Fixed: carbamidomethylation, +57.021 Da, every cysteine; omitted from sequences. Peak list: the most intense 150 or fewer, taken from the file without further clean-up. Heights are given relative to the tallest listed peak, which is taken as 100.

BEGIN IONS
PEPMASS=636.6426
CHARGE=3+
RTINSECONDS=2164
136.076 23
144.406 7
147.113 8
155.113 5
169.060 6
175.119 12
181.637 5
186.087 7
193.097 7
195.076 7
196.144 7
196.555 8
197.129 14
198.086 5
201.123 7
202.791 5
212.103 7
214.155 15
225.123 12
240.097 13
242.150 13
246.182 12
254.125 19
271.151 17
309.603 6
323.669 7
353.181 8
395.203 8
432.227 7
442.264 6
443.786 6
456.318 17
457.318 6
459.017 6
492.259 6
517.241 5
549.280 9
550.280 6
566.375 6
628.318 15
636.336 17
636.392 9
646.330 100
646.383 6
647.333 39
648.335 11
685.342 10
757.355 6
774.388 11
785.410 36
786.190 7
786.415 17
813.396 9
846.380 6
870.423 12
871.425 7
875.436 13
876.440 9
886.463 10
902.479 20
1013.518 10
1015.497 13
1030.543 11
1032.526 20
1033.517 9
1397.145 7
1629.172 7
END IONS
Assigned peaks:
* 136.076 = immonium Y
* 175.119 = y1
* 186.087 = int. GQ
* 212.103 = int. GPG
* 254.125 = b2-NH3
* 271.151 = b2
* 323.669 = y6^2
* 395.203 = y3
* 492.259 = y4
* 517.241 = b9^2
* 549.280 = y5
* 550.280 = y5+i
* 628.318 = b5
* 646.330 = y6
* 647.333 = y6+i
* 648.335 = y6+2i
* 685.342 = b6
* 757.355 = b14^2
* 774.388 = y7
* 813.396 = b7
* 870.423 = b8
* 871.425 = b8+i
* 875.436 = y8
* 876.440 = y8+i
Suggested sequence: NRPPYGQGYTQPGPGYR
Est. probability: 99%
Modified residues: none
Theoretical neutral mass: 1906.9074 Da
Mass error: -0.8 ppm
Cleavages seen: 12 of 16
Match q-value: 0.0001
Organism: Sparus aurata
Measured neutral mass: 1906.906 Da
Residues whose order the peaks leave open: N1-R2, P3-Y5, G15-Y16

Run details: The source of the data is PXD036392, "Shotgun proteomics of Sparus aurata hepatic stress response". Organism: Sparus aurata. Recorded for this sample: material: liver; trial: overcrowding; time: 54 days. Enzyme used for proteolysis: trypsin. The peptides were measured on Q Exactive.